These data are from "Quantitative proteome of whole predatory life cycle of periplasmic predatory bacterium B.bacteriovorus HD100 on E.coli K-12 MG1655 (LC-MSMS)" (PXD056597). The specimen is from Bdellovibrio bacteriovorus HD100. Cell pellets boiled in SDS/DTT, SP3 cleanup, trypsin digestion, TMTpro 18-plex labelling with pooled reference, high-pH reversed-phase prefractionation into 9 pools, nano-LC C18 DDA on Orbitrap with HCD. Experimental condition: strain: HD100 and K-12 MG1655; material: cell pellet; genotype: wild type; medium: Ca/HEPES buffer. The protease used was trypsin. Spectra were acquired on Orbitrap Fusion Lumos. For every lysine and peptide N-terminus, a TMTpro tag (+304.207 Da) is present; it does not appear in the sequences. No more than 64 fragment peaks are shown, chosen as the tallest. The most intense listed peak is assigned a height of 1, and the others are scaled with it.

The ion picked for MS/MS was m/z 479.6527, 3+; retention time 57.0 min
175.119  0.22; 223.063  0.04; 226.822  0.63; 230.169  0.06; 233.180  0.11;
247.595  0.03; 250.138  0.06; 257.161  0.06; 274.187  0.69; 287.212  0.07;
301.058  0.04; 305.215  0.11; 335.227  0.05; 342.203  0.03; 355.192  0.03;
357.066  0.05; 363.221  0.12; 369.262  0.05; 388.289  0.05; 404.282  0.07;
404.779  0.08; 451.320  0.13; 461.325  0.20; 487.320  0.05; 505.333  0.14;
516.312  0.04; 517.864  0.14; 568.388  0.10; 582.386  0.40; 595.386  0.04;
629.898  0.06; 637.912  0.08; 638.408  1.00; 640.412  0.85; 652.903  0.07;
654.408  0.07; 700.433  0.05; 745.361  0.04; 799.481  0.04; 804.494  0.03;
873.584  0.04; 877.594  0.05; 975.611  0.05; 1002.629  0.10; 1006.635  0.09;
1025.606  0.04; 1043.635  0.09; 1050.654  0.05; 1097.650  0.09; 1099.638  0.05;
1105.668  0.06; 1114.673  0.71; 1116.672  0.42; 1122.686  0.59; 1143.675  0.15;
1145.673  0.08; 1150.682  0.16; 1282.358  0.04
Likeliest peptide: KALLEVR - 98%
Monoisotopic mass: 1435.9372 Da
Explained intensity: 23%
Residues whose order the peaks leave open: none
Peaks accounted for:
175.119  0.22 <y1>; 223.063  0.04 <?>; 226.822  0.63 <?>; 230.169  0.06 <?>; 233.180  0.11 <?>;
247.595  0.03 <?>; 250.138  0.06 <?>; 257.161  0.06 <y2-NH3>; 274.187  0.69 <y2>; 287.212  0.07 <?>;
301.058  0.04 <?>; 305.215  0.11 <intact tag>; 335.227  0.05 <?>; 342.203  0.03 <internal LEV>; 355.192  0.03 <?>;
357.066  0.05 <?>; 363.221  0.12 <?>; 369.262  0.05 <b1++>; 388.289  0.05 <?>; 404.282  0.07 <?>;
404.779  0.08 <b2++>; 451.320  0.13 <?>; 461.325  0.20 <b3++>; 487.320  0.05 <?>; 505.333  0.14 <?>;
516.312  0.04 <y4>; 517.864  0.14 <b4++>; 568.388  0.10 <?>; 582.386  0.40 <b5++>; 595.386  0.04 <?>;
629.898  0.06 <?>; 637.912  0.08 <?>; 638.408  1.00 <?>; 640.412  0.85 <?>; 652.903  0.07 <?>;
654.408  0.07 <?>; 700.433  0.05 <y6>; 745.361  0.04 <?>; 799.481  0.04 <?>; 804.494  0.03 <?>;
873.584  0.04 <?>; 877.594  0.05 <?>; 975.611  0.05 <?>; 1002.629  0.10 <?>; 1006.635  0.09 <?>;
1025.606  0.04 <?>; 1043.635  0.09 <?>; 1050.654  0.05 <?>; 1097.650  0.09 <?>; 1099.638  0.05 <?>;
1105.668  0.06 <?>; 1114.673  0.71 <?>; 1116.672  0.42 <?>; 1122.686  0.59 <?>; 1143.675  0.15 <?>;
1145.673  0.08 <?>; 1150.682  0.16 <?>; 1282.358  0.04 <?>